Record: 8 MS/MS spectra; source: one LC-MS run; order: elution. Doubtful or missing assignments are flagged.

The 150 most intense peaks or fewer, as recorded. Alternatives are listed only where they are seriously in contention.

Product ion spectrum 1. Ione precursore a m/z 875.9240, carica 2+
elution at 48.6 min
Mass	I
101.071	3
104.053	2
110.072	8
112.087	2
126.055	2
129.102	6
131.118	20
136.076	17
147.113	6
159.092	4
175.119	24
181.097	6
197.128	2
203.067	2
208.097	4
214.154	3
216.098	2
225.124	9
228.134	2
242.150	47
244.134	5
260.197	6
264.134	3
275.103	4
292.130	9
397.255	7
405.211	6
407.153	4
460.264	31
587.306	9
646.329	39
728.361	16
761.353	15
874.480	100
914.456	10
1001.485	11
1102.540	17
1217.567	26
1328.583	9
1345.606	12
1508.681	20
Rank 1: LQYQDTSSVSDEHLK isolated at M+1 (prob. 0.99)
Mods: none; Chemical formula: C74H116N20O29; Monoisotopic mass: 1748.8217 Da; Protein's organism: Gallus gallus; Observed mass: 1749.833 Da (M+1 peak)
Marked peaks: 242.150 b2, 1217.567 y11, 1508.681 y13, 1102.540 y10, 136.076 Imm-Y, 728.361 y6, 1345.606 y12, 1001.485 y9, 914.456 y8, 1328.583 y12-NH3, 292.130 internal QY, 225.124 b2-NH3, 110.072 Imm-H, 397.255 y3, 147.113 y1, 260.197 y2, 405.211 b3, 129.102 y1-H2O, 407.153 internal YQD, 214.154 a2, 101.071 Imm-Q, 264.134 internal QY-CO, 203.067 internal SD

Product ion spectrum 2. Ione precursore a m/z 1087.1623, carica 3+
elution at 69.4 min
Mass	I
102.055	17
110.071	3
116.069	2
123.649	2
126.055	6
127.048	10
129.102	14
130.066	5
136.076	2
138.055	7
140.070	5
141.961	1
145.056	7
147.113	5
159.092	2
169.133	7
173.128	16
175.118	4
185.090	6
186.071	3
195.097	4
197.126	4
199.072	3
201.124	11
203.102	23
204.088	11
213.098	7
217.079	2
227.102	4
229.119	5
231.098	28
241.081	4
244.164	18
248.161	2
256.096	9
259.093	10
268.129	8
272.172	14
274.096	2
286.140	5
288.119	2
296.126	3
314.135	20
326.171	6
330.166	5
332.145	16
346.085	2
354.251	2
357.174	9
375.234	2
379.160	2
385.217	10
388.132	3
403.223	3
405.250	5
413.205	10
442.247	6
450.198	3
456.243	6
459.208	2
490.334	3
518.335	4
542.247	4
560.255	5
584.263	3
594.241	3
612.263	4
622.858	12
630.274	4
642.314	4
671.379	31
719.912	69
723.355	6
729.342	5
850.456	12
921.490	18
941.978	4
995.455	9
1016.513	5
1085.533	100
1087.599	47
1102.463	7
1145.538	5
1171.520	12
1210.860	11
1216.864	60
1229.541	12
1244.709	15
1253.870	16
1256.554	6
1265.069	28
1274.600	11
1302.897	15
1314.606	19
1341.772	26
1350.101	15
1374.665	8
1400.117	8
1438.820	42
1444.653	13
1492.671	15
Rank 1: GSEPSTAVADDDDDDEEAPPPIIAPRPDHTK isolated at M+2 (prob. 0.90)
Mods: none; Chemical formula: C136H209N37O56; Monoisotopic mass: 3256.4644 Da; Protein's organism: Gallus gallus; Observed mass: 3258.465 Da (M+2 peak)
Marked peaks: 719.912 y13 2+, 1438.820 y13, 671.379 y12 2+, 1265.069 y23 2+, 1341.772 y12, 314.135 internal SEP, 1314.606 y24 2+, 921.490 y8, 102.055 Imm-E, 1492.671 y28 2+, 1350.101 y25 2+, 1244.709 y11, 129.102 y1-H2O, 622.858 y11 2+, 850.456 y7, 1229.541 y22 2+, 385.217 y3, 127.048 b2-H2O, 357.174 internal PSTA, 256.096 b3-H2O, 268.129 internal PST-H2O, 456.243 internal PSTAV, 1256.554 y23-NH3 2+, 147.113 y1, 286.140 internal PST, 405.250 internal PPPI, 729.342 b8, 941.978 y17 2+, 612.263 b7-H2O, 518.335 internal PPPII, 630.274 b7, 110.071 Imm-H, 296.126 internal SEP-H2O, 248.161 y2, 346.085 internal DDD, 116.069 y2-NH3 2+

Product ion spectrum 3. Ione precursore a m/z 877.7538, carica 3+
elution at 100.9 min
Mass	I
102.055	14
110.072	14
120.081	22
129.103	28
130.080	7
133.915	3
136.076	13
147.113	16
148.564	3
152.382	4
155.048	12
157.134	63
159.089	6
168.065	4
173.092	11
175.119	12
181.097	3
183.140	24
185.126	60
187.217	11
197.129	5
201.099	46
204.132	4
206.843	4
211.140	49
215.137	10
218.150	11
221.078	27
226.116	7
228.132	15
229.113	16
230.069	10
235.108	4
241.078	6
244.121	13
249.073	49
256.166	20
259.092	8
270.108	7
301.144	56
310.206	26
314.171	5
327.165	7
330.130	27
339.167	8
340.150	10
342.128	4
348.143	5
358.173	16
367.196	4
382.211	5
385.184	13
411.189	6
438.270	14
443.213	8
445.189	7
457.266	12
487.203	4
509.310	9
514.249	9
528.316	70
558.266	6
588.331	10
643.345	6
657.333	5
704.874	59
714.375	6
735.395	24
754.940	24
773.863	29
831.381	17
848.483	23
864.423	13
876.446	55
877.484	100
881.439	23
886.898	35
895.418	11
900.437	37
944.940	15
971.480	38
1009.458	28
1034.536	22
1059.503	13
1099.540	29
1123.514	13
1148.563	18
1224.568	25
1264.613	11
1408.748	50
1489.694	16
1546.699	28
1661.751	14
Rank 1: ALAEEVEVQDGPDENGELFMRPGK isolated at M+1 (prob. 0.99)
Mods: none; Chemical formula: C112H176N30O41S; Monoisotopic mass: 2629.2330 Da; Protein's organism: Gallus gallus; Observed mass: 2630.240 Da (M+1 peak)
Marked peaks: 157.134 a2, 185.126 b2, 886.898 y16-NH3 2+, 773.863 y14 2+, 1546.699 y14, 129.103 y1-H2O, 1009.458 y18 2+, 330.130 internal AEE, 735.395 y6, 848.483 y7, 1034.536 y9, 120.081 Imm-F, 256.166 b3, 1148.563 y10, 831.381 y15 2+, 1489.694 y13, 147.113 y1, 944.940 y17 2+, 102.055 Imm-E, 1661.751 y15, 1123.514 y20 2+, 895.418 y16 2+, 588.331 y5, 514.249 b5, 443.213 internal LAEE, 270.108 internal DGP, 314.171 internal LAE, 342.128 internal PDE, 487.203 internal EEVE, 204.132 y2, 367.196 b4-H2O

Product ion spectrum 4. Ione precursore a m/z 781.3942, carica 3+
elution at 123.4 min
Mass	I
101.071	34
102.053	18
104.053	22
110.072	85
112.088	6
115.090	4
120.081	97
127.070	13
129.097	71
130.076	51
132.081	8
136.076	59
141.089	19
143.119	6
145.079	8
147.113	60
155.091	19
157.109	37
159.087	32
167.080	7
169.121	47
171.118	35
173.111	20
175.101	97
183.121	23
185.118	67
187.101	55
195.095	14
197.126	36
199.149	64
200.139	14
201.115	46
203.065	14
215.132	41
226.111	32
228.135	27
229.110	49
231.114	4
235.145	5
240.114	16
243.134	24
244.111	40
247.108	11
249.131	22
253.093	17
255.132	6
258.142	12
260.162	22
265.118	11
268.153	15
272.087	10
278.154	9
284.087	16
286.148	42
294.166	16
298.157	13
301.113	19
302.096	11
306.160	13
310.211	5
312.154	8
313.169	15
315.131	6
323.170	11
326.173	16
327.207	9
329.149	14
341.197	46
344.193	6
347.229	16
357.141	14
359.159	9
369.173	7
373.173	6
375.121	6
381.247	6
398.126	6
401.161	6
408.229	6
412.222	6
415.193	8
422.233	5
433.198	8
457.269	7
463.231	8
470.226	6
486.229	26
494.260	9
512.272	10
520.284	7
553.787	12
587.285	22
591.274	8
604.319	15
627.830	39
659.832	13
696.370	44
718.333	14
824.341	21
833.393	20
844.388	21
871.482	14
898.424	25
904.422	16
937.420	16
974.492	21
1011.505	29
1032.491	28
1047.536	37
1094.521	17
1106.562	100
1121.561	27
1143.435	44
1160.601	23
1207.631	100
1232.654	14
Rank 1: DSSGNFTLALQPVISDPIHDSK isolated at M+1 (prob. 0.90)
Mods: none; Chemical formula: C102H161N27O36; Monoisotopic mass: 2340.1598 Da; Protein's organism: Gallus gallus; Observed mass: 2341.161 Da (M+1 peak)
Marked peaks: 1207.631 y11, 120.081 Imm-F, 110.072 Imm-H, 147.113 y1, 696.370 y6, 101.071 Imm-Q, 1011.505 y9, 486.229 y4, 898.424 y8, 604.319 y11 2+, 203.065 b2, 659.832 y12-NH3 2+, 272.087 b3-H2O

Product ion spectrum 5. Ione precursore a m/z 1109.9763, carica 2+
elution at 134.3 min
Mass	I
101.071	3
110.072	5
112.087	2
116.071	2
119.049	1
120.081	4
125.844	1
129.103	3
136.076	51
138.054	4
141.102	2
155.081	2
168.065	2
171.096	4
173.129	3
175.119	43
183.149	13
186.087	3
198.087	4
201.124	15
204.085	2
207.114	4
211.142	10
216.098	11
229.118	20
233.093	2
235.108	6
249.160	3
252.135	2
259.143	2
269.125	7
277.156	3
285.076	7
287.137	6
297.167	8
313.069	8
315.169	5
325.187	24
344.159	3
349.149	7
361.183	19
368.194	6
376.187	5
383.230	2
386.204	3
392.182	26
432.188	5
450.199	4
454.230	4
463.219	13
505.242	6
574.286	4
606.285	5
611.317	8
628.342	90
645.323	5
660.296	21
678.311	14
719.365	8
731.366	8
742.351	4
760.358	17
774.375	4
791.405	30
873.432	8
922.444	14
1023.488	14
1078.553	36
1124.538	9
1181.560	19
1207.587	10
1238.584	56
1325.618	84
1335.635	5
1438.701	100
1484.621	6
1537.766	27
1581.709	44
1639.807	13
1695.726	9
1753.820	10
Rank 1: C(+45.99)YPINPC(+45.99)QEPYVLTSENR isolated at M+1 (prob. 0.98)
Mods: methylthio (MMTS) blocking on C1 and methylthio (MMTS) blocking on C7; Chemical formula: C94H144N24O30S4; Monoisotopic mass: 2216.9363 Da; Protein's organism: Gallus gallus; Observed mass: 2217.938 Da (M+1 peak)
Marked peaks: 136.076 Imm-Y, 1581.709 y13, 175.119 y1, 1078.553 y9, 325.187 internal PIN, 1207.587 y10, 1695.726 y14, 719.365 y6, 313.069 b2, 285.076 a2, 505.242 y4, 606.285 y5, 1335.635 y11, 101.071 Imm-Q, 112.087 Imm-R-NH3

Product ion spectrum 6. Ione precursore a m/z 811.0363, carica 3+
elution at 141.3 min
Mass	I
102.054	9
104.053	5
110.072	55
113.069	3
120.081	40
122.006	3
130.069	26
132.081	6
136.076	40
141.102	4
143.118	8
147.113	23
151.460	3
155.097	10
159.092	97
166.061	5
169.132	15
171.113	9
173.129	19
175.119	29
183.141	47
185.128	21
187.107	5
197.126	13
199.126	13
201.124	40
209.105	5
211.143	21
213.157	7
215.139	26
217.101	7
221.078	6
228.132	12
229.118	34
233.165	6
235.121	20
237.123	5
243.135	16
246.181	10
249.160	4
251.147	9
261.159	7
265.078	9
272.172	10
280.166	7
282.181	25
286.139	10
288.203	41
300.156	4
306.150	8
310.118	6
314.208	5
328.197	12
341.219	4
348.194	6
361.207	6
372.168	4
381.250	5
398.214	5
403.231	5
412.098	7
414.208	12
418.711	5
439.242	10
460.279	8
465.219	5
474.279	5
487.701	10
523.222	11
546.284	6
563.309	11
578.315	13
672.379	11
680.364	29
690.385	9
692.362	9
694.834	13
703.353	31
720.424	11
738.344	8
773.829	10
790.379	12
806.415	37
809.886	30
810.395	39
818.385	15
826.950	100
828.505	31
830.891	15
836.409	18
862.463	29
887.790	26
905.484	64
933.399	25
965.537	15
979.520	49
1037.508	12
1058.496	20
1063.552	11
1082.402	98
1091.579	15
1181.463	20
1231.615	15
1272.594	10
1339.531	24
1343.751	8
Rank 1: VEVLHNNVWGTVC(+45.99)DDNWDLR isolated at M+1 (prob. 0.99)
Mods: methylthio (MMTS) blocking on C13; Chemical formula: C105H156N30O33S2; Monoisotopic mass: 2429.0892 Da; Observed mass: 2430.087 Da (M+1 peak)
Marked peaks: 1082.402 y8, 159.092 Imm-W, 905.484 b8, 110.072 Imm-H, 288.203 y2, 201.124 a2, 806.415 b7, 229.118 b2, 703.353 y5, 175.119 y1, 933.399 y7, 1339.531 y11, 1181.463 y9, 1231.615 b11-H2O, 1091.579 b9, 818.385 y6, 102.054 Imm-E, 692.362 b6, 546.284 b9 2+, 403.231 y3, 465.219 internal HNNV

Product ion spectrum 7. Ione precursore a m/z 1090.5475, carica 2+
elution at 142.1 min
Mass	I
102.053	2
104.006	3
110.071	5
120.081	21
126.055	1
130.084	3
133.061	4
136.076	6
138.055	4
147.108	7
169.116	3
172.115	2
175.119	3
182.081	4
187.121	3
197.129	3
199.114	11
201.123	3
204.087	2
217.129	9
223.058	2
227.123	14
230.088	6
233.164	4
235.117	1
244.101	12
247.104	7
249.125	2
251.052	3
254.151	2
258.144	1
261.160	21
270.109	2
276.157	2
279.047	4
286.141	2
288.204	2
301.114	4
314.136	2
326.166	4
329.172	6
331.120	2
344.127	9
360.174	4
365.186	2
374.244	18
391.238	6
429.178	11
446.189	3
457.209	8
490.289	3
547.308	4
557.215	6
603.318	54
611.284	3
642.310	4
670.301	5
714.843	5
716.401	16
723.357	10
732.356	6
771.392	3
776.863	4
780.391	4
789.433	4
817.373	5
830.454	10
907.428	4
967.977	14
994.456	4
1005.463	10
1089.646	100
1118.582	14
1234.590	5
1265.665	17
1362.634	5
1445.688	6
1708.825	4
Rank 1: MIPESDQIFTEVELGTLEK isolated at M+1 (prob. 0.85) or something else (prob. 0.15)
Mods: none; Chemical formula: C96H155N21O34S; Monoisotopic mass: 2178.0766 Da; Observed mass: 2179.080 Da (M+1 peak)
Marked peaks: 120.081 Imm-F, 1265.665 y11, 967.977 y17 2+, 1118.582 y10, 227.123 b2-H2O, 789.433 y7, 547.308 y5, 130.084 y1-NH3, 490.289 y4, 276.157 y2, 258.144 y2-H2O

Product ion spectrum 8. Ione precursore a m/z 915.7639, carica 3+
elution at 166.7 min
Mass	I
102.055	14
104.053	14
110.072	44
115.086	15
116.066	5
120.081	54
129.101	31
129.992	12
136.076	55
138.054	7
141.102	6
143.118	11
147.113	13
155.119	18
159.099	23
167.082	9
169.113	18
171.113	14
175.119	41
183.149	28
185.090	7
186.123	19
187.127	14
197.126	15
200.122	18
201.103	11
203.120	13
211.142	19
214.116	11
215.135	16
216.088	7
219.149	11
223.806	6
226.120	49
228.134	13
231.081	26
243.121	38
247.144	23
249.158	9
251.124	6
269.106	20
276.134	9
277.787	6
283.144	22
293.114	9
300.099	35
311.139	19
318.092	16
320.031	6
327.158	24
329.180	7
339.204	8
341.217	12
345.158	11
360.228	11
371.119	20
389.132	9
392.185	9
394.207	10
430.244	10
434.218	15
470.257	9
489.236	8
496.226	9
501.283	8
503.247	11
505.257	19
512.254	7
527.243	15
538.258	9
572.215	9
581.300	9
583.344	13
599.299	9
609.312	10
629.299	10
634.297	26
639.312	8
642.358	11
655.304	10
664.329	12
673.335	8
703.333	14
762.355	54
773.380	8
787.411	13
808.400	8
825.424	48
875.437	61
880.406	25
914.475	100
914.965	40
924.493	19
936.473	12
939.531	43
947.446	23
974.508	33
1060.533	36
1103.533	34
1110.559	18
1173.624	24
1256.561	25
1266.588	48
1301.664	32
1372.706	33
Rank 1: DDSAPQPAGSVDQPLYEVIQEAMQR isolated at M+1 (prob. 0.80) or DDSAPQPAGSVDQ(+0.98)PLYEVIQEAMQR (prob. 0.05) or something else (prob. 0.15)
The extra dalton could be deamidation or an isotope peak.
Protein's organism: Gallus gallus; Observed mass: 2744.270 Da (M+1 peak)
Marked peaks (top candidate): 875.437 y7, 136.076 Imm-Y, 762.355 y6, 226.120 internal PAG, 175.119 y1, 974.508 y8, 634.297 y5, 371.119 b4-H2O, 505.257 y4, 318.092 b3, 527.243 internal PAGSVD, 434.218 y3, 102.055 Imm-E, 104.053 Imm-M, 341.217 internal VIQ, 503.247 internal PLYE, 394.207 internal APQP, 538.258 internal PQPAGS, 470.257 internal EVIQ, 389.132 b4, 339.204 internal QPL

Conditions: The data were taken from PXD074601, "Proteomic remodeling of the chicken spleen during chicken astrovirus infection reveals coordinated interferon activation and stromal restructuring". This one is from Gallus gallus. Digestion enzyme: trypsin. For these measurements the instrument was Q Exactive.